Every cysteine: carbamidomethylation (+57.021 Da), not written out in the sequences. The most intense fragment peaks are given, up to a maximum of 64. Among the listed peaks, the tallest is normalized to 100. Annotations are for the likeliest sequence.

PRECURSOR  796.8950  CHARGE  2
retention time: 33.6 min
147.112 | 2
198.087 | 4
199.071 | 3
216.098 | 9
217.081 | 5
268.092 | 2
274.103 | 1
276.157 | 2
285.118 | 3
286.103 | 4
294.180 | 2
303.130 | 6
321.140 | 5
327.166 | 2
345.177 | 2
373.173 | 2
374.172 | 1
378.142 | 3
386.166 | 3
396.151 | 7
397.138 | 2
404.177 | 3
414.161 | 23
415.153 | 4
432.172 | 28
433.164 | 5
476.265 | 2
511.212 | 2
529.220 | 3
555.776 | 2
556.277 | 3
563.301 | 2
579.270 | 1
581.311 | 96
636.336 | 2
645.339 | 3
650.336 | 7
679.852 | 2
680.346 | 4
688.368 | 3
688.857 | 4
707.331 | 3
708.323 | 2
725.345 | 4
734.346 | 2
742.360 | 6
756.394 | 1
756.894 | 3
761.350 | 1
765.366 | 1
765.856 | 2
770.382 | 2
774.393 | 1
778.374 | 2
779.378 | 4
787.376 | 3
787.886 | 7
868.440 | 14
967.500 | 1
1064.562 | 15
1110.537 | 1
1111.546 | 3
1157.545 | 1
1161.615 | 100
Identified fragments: 1161.615 y11, 581.311 y11(2+), 432.172 b4, 414.161 b4-18, 1064.562 y10, 868.440 y8, 216.098 internal SQ, 787.886 parent-18(2+), 650.336 y6, 303.130 internal SSQ, 217.081 b2, 680.346 y13-17(2+), 725.345 b7, 688.857 y13(2+), 286.103 b3-18, 198.087 internal SQ-18, 645.339 y12(2+), 285.118 internal SSQ-18, 199.071 b2-18, 707.331 b7-18, 529.220 b5, 404.177 a4, 294.180 internal PPV, 276.157 y2, 636.336 y12-18(2+), 511.212 b5-18, 778.374 b8-18, 679.852 y13-18(2+), 708.323 b7-17, 563.301 y5, 147.112 y1, 967.500 y9
Rank 1: ESSQPPVAFSSSIEK, firm, 99%
Calculated monoisotopic mass: 1591.7730 Da | Explained intensity: 82% | Neutral mass: 1591.775 Da | Stretches of unproven order: E1-S2, A8-F9, S11-I13

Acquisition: Sample conditions: run type: standard. These are HCD spectra. The peptides are synthetic standards.